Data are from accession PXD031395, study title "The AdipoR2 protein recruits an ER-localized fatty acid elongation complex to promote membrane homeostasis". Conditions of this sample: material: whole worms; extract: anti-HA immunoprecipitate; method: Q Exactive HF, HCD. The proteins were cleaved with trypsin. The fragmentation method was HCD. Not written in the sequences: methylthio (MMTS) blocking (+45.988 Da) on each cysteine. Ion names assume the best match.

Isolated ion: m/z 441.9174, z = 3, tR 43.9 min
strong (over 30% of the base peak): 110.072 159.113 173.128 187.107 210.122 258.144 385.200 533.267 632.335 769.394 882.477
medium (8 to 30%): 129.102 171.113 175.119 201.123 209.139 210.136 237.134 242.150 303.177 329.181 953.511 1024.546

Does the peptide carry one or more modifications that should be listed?
No.

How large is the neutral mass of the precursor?
1322.730 Da [(m/z − 1.00728) × 3].

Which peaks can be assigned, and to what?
{"y_1": 175.119, "y_3": 303.177, "y_5": 533.267, "y_6": 632.335, "y_7": 769.394, "y_7++": 385.200, "y_8": 882.477, "y_9": 953.511, "y_10": 1024.546, "b_2": 201.123, "a_2": 173.128, "internal SV-CO": 159.113, "internal VA": 171.113, "internal SV": 187.107, "internal HV-CO": 209.139, "internal HV": 237.134, "internal VAA": 242.150, "internal SVA": 258.144, "internal SVAA": 329.181, "immonium H": 110.072}

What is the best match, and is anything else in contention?
- ISVAALHVTEGAR (99%)

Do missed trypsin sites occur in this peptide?
Missed sites: 0.

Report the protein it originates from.
Large ribosomal subunit protein eL18 (rpl-18, O45946, Caenorhabditis elegans), residues 98 to 110.

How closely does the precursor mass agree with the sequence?
With a calculated m/z of 441.9175, the error comes to -0.2 ppm.

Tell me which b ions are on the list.
b2.